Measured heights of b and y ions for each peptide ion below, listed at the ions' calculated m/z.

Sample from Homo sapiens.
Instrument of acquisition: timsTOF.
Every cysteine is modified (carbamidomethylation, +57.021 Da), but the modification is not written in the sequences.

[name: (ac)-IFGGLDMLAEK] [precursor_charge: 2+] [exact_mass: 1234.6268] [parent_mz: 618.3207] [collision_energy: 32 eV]
276.155 Th / 0.379 y_2+
303.170 Th / 0.236 b_2+
347.193 Th / 0.236 y_3+
360.192 Th / 0.194 b_3+
417.213 Th / 0.221 b_4+
460.277 Th / 0.242 y_4+
530.297 Th / 0.203 b_5+
591.317 Th / 0.249 y_5+
645.324 Th / 0.249 b_6+
706.344 Th / 0.315 y_6+
776.365 Th / 0.224 b_7+
819.428 Th / 0.394 y_7+
876.450 Th / 0.361 y_8+
933.471 Th / 1.000 y_9+
1080.539 Th / 0.227 y_10+

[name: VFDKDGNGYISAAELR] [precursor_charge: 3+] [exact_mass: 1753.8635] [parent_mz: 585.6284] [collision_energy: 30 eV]
247.144 Th / 0.192 b_2+
288.203 Th / 0.099 y_2+
362.171 Th / 0.121 b_3+
417.246 Th / 0.209 y_3+
488.283 Th / 0.158 y_4+
490.264 Th / 0.403 y_9++
490.266 Th / 0.097 b_4+
498.725 Th / 0.248 b_9++
559.320 Th / 0.430 y_5+
598.783 Th / 0.364 b_11++
605.293 Th / 0.080 b_5+
646.352 Th / 1.000 y_6+
662.314 Th / 0.112 b_6+
697.357 Th / 0.279 y_13++
754.871 Th / 0.366 y_14++
759.436 Th / 0.507 y_7+
776.357 Th / 0.146 b_7+
828.405 Th / 0.165 y_15++
833.379 Th / 0.097 b_8+
922.499 Th / 0.175 y_8+
979.521 Th / 0.167 y_9+
996.442 Th / 0.374 b_9+
1109.526 Th / 0.124 b_10+
1265.612 Th / 0.141 y_12+

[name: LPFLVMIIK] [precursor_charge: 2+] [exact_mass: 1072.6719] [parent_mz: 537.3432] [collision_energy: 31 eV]
211.144 Th / 0.715 b_2+
260.197 Th / 0.688 y_2+
358.213 Th / 0.868 b_3+
373.281 Th / 0.597 y_3+
471.297 Th / 0.403 b_4+
504.321 Th / 0.319 y_4+
570.365 Th / 0.229 b_5+
603.390 Th / 0.535 y_5+
701.405 Th / 0.681 b_6+
716.474 Th / 0.875 y_6+
814.490 Th / 0.826 b_7+
863.542 Th / 1.000 y_7+
960.595 Th / 0.292 y_8+

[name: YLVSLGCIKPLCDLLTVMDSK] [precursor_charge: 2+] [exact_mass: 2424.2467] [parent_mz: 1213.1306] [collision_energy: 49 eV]
633.361 Th / 0.931 b_6+
793.412 Th / 0.750 y_7+
906.475 Th / 1.000 b_8+
1034.570 Th / 0.486 b_9+
1391.691 Th / 0.542 y_12+

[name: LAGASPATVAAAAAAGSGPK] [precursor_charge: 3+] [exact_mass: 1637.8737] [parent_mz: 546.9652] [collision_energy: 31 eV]
301.187 Th / 0.436 y_3+
365.198 Th / 0.157 y_9++
388.219 Th / 0.372 y_4+
400.219 Th / 0.419 b_5+
445.241 Th / 0.512 y_5+
516.278 Th / 1.000 y_6+
568.309 Th / 0.355 b_7+
587.315 Th / 0.366 y_7+
620.338 Th / 0.785 y_15++
658.352 Th / 0.727 y_8+
669.357 Th / 0.227 b_8+
729.389 Th / 0.494 y_9+
768.425 Th / 0.512 b_9+
800.426 Th / 0.715 y_10+
839.462 Th / 0.285 b_10+
871.463 Th / 0.401 y_11+
910.499 Th / 0.291 b_11+
970.532 Th / 0.389 y_12+
981.536 Th / 0.407 b_12+
1071.579 Th / 0.337 y_13+
1142.616 Th / 0.267 y_14+

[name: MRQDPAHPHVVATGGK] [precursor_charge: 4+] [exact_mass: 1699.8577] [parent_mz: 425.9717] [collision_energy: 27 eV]
204.134 Th / 0.359 y_2+
261.156 Th / 0.273 y_3+
288.149 Th / 0.273 b_2+
362.203 Th / 0.547 y_4+
416.207 Th / 0.273 b_3+
418.695 Th / 0.282 b_7++
433.241 Th / 0.168 y_5+
433.248 Th / 0.442 y_9++
467.222 Th / 0.236 b_8++
531.234 Th / 1.000 b_4+
532.309 Th / 0.148 y_6+
535.751 Th / 0.285 b_9++
537.296 Th / 0.333 y_11++
585.285 Th / 0.425 b_10++
628.287 Th / 0.120 b_5+
631.377 Th / 0.242 y_7+
699.324 Th / 0.365 b_6+
707.365 Th / 0.239 y_14++
749.373 Th / 0.236 b_14++
768.436 Th / 0.071 y_8+
836.383 Th / 0.236 b_7+
865.489 Th / 0.202 y_9+

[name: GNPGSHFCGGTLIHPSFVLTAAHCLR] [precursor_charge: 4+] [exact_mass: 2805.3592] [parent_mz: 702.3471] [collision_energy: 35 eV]
326.146 Th / 0.129 b_4+
328.668 Th / 0.819 y_5++
364.187 Th / 0.480 y_6++
414.711 Th / 0.406 y_7++
448.234 Th / 0.325 y_3+
536.717 Th / 0.376 b_11++
550.237 Th / 0.184 b_6+
585.293 Th / 0.369 y_4+
593.259 Th / 0.354 b_12++
637.837 Th / 0.343 y_11++
649.801 Th / 0.199 b_13++
656.330 Th / 0.365 y_5+
686.364 Th / 1.000 y_12++
697.305 Th / 0.133 b_7+
718.330 Th / 0.269 b_14++
727.367 Th / 0.579 y_6+
754.893 Th / 0.184 y_13++
828.414 Th / 0.302 y_7+
857.336 Th / 0.144 b_8+
914.357 Th / 0.465 b_9+
933.441 Th / 0.207 b_18++
941.499 Th / 0.292 y_8+
947.012 Th / 0.184 y_17++
975.523 Th / 0.236 y_18++
989.983 Th / 0.255 b_19++
1040.507 Th / 0.225 b_20++
1040.567 Th / 0.148 y_9+
1055.538 Th / 0.188 y_19++
1072.427 Th / 0.085 b_11+
1111.544 Th / 0.177 b_22++
1129.072 Th / 0.417 y_20++
1185.511 Th / 0.181 b_12+
1187.635 Th / 0.118 y_10+
1274.667 Th / 0.199 y_11+
1298.595 Th / 0.328 b_13+
1371.720 Th / 0.177 y_12+
1435.654 Th / 0.255 b_14+

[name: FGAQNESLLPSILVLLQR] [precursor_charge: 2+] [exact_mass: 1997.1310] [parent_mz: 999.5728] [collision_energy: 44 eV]
303.178 Th / 0.266 y_2+
404.193 Th / 0.239 b_4+
416.262 Th / 0.563 y_3+
518.236 Th / 0.143 b_5+
529.346 Th / 0.150 y_4+
628.414 Th / 0.150 y_5+
647.278 Th / 0.423 b_6+
734.310 Th / 0.232 b_7+
741.498 Th / 0.188 y_6+
847.394 Th / 0.410 b_8+
854.582 Th / 0.147 y_7+
941.614 Th / 0.126 y_8+
960.479 Th / 0.143 b_9+
1038.667 Th / 1.000 y_9+
1151.751 Th / 0.167 y_10+
1257.647 Th / 0.133 b_12+
1264.835 Th / 0.184 y_11+
1351.867 Th / 0.239 y_12+
1370.731 Th / 0.143 b_13+
1480.910 Th / 0.119 y_13+
1594.953 Th / 0.143 y_14+

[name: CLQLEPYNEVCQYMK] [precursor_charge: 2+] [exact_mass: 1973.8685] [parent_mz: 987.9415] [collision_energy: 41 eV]
402.181 Th / 0.650 b_3+
441.217 Th / 0.308 y_3+
515.265 Th / 1.000 b_4+
569.275 Th / 0.508 y_4+
644.307 Th / 0.833 b_5+
729.306 Th / 0.558 y_5+
828.374 Th / 0.183 y_6+
904.423 Th / 0.800 b_7+
1018.466 Th / 0.400 b_8+
1246.577 Th / 0.608 b_10+
1331.576 Th / 0.592 y_10+
1460.618 Th / 0.500 y_11+

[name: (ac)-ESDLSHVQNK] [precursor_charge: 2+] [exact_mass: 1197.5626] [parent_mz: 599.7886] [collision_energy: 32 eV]
374.119 Th / 1.000 b_3+
389.214 Th / 0.256 y_3+
488.283 Th / 0.446 y_4+
625.342 Th / 0.793 y_5+
711.294 Th / 0.455 b_6+
712.374 Th / 0.694 y_6+
810.363 Th / 0.595 b_7+
825.458 Th / 0.719 y_7+
938.421 Th / 0.421 b_8+
940.485 Th / 0.463 y_8+
1027.517 Th / 0.818 y_9+
1052.464 Th / 0.273 b_9+

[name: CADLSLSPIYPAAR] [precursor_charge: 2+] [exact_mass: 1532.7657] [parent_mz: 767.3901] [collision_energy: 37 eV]
232.075 Th / 0.184 b_2+
347.102 Th / 0.741 b_3+
414.246 Th / 0.367 y_4+
460.186 Th / 0.288 b_4+
547.218 Th / 0.237 b_5+
577.309 Th / 0.127 y_5+
660.302 Th / 0.171 b_6+
690.393 Th / 0.282 y_6+
747.334 Th / 0.180 b_7+
787.446 Th / 1.000 y_7+
844.387 Th / 0.405 b_8+
874.478 Th / 0.522 y_8+
957.471 Th / 0.247 b_9+
987.562 Th / 0.376 y_9+
1074.594 Th / 0.465 y_10+
1120.534 Th / 0.184 b_10+
1187.678 Th / 0.234 y_11+
1302.705 Th / 0.130 y_12+

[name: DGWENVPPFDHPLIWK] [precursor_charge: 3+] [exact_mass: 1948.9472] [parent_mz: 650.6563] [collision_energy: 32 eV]
359.135 Th / 0.585 b_3+
488.178 Th / 0.724 b_4+
576.814 Th / 1.000 y_9++
625.340 Th / 0.596 y_10++
656.413 Th / 0.426 y_5+
674.874 Th / 0.399 y_11++
701.289 Th / 0.362 b_6+
793.472 Th / 0.250 y_6+
796.417 Th / 0.378 y_13++
908.499 Th / 0.213 y_7+
1249.673 Th / 0.383 y_10+